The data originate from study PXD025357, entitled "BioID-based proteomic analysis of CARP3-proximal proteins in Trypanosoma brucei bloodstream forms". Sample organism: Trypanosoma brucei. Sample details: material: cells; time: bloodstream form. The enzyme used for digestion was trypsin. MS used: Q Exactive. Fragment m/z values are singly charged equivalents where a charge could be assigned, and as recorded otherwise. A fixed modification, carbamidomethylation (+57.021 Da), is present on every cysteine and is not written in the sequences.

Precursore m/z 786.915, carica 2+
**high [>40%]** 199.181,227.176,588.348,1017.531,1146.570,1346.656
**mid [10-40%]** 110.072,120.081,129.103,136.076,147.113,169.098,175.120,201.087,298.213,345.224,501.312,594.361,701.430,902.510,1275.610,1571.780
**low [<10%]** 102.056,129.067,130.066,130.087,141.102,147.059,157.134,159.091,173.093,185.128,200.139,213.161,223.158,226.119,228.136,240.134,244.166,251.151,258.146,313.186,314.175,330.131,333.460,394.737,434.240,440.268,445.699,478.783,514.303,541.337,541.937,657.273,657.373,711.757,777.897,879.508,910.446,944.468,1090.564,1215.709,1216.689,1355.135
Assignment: LIAEEDNSISGVGIR
Probability: 99%
Formula: C66H113N19O25
Explained intensity: 64%
Bond coverage: 11 of 14
Taxon: Trypanosoma brucei
Fragment ions: 175.120 y1, 345.224 y3, 501.312 y5, 588.348 y6, 701.430 y7, 394.737 y8^2, 902.510 y9, 1017.531 y10, 1146.570 y11, 1275.610 y12, 1346.656 y13, 227.176 b2, 298.213 b3, 199.181 a2, 777.897 precursor-18^2, 157.134 internal IA-28, 173.093 internal AE-28, 185.128 internal IA, 201.087 internal AE, 240.134 internal ISG-18, 258.146 internal ISG, 330.131 internal AEE, 102.056 immonium E